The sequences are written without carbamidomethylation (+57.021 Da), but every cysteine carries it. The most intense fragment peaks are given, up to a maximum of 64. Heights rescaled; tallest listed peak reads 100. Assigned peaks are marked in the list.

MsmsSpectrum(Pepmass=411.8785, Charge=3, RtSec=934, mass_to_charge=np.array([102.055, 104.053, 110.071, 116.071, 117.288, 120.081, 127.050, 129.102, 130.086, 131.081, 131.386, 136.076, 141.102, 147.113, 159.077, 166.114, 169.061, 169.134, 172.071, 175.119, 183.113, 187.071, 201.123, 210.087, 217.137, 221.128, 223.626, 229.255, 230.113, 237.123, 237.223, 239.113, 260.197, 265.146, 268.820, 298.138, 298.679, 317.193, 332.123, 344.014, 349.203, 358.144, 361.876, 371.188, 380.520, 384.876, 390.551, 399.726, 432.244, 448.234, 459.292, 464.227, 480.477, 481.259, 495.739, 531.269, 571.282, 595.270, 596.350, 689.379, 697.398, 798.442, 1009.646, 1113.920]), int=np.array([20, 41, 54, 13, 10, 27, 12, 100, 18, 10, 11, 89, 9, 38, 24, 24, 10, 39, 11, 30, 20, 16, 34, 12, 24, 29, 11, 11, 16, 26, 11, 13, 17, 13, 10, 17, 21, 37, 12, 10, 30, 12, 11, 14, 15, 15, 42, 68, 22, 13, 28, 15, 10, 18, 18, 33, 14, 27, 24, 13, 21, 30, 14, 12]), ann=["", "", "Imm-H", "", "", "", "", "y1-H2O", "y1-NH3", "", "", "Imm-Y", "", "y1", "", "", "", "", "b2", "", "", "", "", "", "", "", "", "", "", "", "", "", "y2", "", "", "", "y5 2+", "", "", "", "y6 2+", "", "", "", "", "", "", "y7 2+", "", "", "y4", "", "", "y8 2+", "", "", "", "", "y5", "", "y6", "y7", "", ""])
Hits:
  NGTYTTHAQIK (0.99)
Explained intensity: 39%; Order not fixed by the main ion series: N1-G2, A8-Q9

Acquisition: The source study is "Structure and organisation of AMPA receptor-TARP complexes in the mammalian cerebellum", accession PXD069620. The sample was prepared from Sus scrofa domesticus. Sample conditions: material: cerebellar synaptosome AMPA receptor complexes; treatment: GluA4 nanobody (Nb74) pull-down. Enzyme: trypsin. Note that the data were acquired on Q Exactive Plus with HCD fragmentation.